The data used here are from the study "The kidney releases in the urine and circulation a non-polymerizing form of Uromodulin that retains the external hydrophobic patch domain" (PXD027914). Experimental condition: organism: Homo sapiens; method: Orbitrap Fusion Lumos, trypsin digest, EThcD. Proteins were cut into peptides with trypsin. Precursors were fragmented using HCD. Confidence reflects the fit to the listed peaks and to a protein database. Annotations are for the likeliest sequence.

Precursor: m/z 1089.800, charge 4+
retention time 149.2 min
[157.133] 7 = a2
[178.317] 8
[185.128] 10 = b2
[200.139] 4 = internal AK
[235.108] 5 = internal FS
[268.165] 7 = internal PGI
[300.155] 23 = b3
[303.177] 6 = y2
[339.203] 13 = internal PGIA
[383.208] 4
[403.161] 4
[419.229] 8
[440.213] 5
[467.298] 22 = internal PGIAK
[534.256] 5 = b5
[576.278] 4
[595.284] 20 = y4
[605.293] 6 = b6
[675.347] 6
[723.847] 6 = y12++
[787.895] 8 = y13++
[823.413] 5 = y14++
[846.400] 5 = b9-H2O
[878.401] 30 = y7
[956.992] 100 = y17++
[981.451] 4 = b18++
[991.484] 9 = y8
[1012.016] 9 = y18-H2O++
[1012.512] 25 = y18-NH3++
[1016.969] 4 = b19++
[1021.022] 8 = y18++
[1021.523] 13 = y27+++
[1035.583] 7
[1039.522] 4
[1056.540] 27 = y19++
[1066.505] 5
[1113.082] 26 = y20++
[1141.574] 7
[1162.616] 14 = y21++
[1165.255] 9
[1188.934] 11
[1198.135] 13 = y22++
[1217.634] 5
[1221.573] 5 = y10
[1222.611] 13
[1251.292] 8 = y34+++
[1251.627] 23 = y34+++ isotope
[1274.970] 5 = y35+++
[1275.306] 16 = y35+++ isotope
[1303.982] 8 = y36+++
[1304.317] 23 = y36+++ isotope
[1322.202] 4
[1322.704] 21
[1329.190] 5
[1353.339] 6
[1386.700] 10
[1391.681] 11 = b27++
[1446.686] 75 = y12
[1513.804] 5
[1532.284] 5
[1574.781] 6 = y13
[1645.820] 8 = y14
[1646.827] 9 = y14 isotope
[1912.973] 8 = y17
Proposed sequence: LADFSASTAAMDLYKDNFAVLAQPGIAKPQTELPADYEQR, good, 90%
PTMs: none
Molecular formula: C194H299N49O63S
Monoisotopic mass: 4355.1420 Da
Intensity explained: 80%
Bond coverage: 20 of 39
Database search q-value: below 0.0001
Measured neutral mass: 4355.171 Da
Stretches of unproven order: L1-A2, S7-L13, Y14-F18, P24-I26, P29-Q30, T31-E32, P34-D36, Y37-E38, Q39-R40